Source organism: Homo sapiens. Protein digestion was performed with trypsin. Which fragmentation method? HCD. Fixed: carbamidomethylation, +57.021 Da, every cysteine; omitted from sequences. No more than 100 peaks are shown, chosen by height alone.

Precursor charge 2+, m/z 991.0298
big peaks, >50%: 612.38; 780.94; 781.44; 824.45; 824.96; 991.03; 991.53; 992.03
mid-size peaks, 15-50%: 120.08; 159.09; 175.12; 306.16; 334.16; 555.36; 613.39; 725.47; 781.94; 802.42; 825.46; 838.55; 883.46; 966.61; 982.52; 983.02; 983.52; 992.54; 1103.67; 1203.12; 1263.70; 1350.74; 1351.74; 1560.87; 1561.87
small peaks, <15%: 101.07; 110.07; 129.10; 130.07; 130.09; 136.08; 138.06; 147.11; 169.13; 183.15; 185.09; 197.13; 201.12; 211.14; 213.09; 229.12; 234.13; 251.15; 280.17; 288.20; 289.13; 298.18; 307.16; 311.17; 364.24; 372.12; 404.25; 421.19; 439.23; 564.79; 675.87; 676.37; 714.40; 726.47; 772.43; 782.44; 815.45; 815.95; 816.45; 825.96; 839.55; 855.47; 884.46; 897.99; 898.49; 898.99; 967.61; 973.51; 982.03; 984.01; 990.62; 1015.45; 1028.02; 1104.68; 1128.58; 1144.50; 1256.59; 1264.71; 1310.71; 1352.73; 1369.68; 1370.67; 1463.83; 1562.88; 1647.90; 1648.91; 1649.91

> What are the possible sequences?
WFSPLSCHQLLGPGLLR (prob. 99%)

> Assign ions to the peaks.
991.53  p++ iso1
780.94  y14++
991.03  p++
781.44  y14++ iso1
612.38  y6+
992.03  p++ iso2
824.45  y15++
824.96  y15++ iso1
982.52  p-NH3++
781.94  y14++ iso2
175.12  y1+
983.02  p-NH3++ iso1
825.46  y15++ iso2
992.54  p++ iso3
725.47  y7+
966.61  y9+
306.16  a2+
838.55  y8+
1103.67  y10+
1560.87  y14+
1350.74  y12+
159.09  immonium W
1351.74  y12+ iso1
1561.87  y14+ iso1
555.36  y5+
983.52  p-NH3++ iso2
334.16  b2+
613.39  y6+ iso1
1263.70  y11+
120.08  immonium F
1647.90  y15+
1104.68  y10+ iso1
898.49  y16++ iso1
967.61  y9+ iso1
110.07  immonium H
782.44  y14++ iso3
1369.68  b11+
726.47  y7+ iso1
815.95  y15-NH3++
839.55  y8+ iso1
421.19  b3+
1648.91  y15+ iso1
1264.71  y11+ iso1
676.37  y12++ iso1
897.99  y16++
675.87  y12++
1562.88  y14+ iso2
183.15  PL-CO internal
1256.59  b10+
1370.67  b11+ iso1
298.18  SPL internal
815.45  y15-H2O++
982.03  p-H2O++
898.99  y16++ iso2
280.17  SPL-H2O internal
185.09  SP internal
825.96  y15++ iso3
288.20  y2+
816.45  y15-NH3++ iso1
211.14  PL internal
1463.83  y13+
984.01  p-NH3++ iso3
1649.91  y15+ iso2
101.07  immonium Q
1015.45  b8+
772.43  y14-NH3++
307.16  a2+ iso1
201.12  LS internal
1352.73  y12+ iso2

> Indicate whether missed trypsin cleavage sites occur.
Zero.

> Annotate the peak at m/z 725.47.
m/z 725.47, ion y7+, the last 7 residues (LGPGLLR), charge 1+.

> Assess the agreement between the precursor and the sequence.
Against the calculated m/z of 991.0275, the error is +2.4 ppm.